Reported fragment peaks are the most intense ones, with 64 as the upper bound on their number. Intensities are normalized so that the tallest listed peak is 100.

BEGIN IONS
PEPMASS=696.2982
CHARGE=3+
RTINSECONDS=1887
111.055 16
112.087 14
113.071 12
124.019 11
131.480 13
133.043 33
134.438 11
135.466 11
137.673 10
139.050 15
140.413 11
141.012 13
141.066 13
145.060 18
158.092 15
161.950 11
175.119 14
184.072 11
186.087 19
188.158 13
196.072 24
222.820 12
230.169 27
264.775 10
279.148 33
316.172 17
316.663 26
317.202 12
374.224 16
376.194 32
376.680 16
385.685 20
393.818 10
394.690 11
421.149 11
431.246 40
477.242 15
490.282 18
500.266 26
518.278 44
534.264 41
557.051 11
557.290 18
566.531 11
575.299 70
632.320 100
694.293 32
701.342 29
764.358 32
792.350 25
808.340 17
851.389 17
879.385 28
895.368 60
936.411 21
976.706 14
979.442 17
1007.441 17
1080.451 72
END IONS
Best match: [TMT6plex]-SGGSGGC[Carbamidomethyl]SGAGGASNC[Carbamidomethyl]GTGSGR
Certainty: near certain
Modified residues: a TMT 6/10/11-plex tag on the N-terminus, carbamidomethylation on C7 and carbamidomethylation on C16
Elemental formula: C73[13C]4H128N29[15N]O34S2
Bonds covered: 17 of 21
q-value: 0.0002
Protein: Signal peptidase complex subunit 2 (SPCS2, Q15005)
Residues: 11-32
Protein's organism: Homo sapiens
Precursor neutral mass: 2085.873 Da
Residues the ladder does not order: G11-A13, G19-G21
Fragment ions:
632.320 b6
1080.451 y12
575.299 b5
895.368 y9
518.278 b4
534.264 y6
431.246 b3
133.043 imm C(cam)
376.194 y4
764.358 a7
694.293 y7
879.385 b8
230.169 whole tag
500.266 b4-H2O
792.350 b7
936.411 b9
186.087 GAG internal
490.282 a4
145.060 GS internal
557.290 b5-H2O
979.442 a10
851.389 a8
1007.441 b10
808.340 y8
374.224 b2
158.092 y1-NH3
477.242 y5
112.087 imm R-NH3
175.119 y1
317.202 b1

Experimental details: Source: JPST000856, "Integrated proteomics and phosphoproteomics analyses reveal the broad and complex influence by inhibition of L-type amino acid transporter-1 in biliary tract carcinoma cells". This sample is of Homo sapiens origin. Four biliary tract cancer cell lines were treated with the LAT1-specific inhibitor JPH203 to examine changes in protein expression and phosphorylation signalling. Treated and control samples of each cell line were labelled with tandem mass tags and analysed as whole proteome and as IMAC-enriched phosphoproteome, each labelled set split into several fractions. Conditions of this sample: strain: KKU-213; material: biliary tract cancer cells; extract: whole proteome. The peptides result from digestion with trypsin. MS used: Q Exactive.